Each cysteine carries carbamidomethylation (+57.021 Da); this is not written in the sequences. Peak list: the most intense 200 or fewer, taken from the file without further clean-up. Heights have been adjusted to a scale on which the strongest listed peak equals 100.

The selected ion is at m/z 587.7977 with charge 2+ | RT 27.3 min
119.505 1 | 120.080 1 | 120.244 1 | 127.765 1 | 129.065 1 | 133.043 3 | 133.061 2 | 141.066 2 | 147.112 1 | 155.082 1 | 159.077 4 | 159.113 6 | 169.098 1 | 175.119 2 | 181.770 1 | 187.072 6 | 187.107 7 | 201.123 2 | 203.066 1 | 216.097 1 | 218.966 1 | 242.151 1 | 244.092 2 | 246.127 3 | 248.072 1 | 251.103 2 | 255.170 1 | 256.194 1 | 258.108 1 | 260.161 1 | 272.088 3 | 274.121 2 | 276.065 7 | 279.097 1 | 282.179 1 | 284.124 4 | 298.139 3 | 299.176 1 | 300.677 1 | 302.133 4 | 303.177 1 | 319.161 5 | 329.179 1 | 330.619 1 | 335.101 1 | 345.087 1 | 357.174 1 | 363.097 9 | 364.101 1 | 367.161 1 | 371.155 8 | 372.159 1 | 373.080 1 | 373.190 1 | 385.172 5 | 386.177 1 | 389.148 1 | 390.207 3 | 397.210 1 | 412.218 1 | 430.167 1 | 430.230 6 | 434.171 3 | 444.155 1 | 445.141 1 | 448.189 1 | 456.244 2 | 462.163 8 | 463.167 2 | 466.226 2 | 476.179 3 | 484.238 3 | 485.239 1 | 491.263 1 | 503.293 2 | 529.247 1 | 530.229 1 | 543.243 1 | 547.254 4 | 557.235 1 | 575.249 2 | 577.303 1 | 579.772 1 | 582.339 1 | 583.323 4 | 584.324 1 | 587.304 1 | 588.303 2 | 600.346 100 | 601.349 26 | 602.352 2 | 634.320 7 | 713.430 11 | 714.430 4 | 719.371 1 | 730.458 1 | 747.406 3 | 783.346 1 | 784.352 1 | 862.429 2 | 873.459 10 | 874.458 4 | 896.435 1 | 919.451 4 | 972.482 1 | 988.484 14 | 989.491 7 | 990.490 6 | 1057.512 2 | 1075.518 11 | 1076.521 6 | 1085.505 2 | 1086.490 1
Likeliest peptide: VSDCIPLSQR, 0.99
Modifications: only the fixed ones | Formula: C48H83N15O17S | Calculated mass: 1173.5812 Da | Intensity explained: 72% | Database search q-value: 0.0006 | Residues whose order the peaks leave open: none
Ion assignments: 133.043 immonium C(cam); 159.113 a(2); 169.098 b(2)-H2O; 175.119 y(1); 187.107 b(2); 201.123 int(LS); 203.066 int(SD); 216.097 int(SQ); 246.127 int(CI-CO); 248.072 int(DC-CO); 274.121 int(CI); 276.065 int(DC); 284.124 b(3)-H2O; 300.677 y(5)(2+); 302.133 b(3); 303.177 y(2); 329.179 int(LSQ); 345.087 int(SDC-H2O); 363.097 int(SDC); 364.101 int(SDC)+i; 389.148 int(DCI); 390.207 y(3); 434.171 a(4); 444.155 b(4)-H2O; 462.163 b(4); 463.167 b(4)+i; 476.179 int(SDCI); 503.293 y(4); 547.254 a(5); 557.235 b(5)-H2O; 575.249 b(5); 582.339 y(5)-H2O; 583.323 y(5)-NH3; 584.324 y(5)-NH3+i; 600.346 y(5); 601.349 y(5)+i; 602.352 y(5)+2i; 713.430 y(6); 714.430 y(6)+i; 873.459 y(7); 874.458 y(7)+i; 988.484 y(8); 989.491 y(8)+i; 990.490 y(8)+2i; 1057.512 y(9)-H2O; 1075.518 y(9); 1076.521 y(9)+i

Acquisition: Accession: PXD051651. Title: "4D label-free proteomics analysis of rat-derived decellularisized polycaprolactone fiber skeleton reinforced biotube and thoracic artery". Sample species: Rattus norvegicus. Conditions of this sample: material: decellularized polycaprolactone fiber reinforced biotube. Cleaved with trypsin. Setup: Orbitrap Fusion, HCD.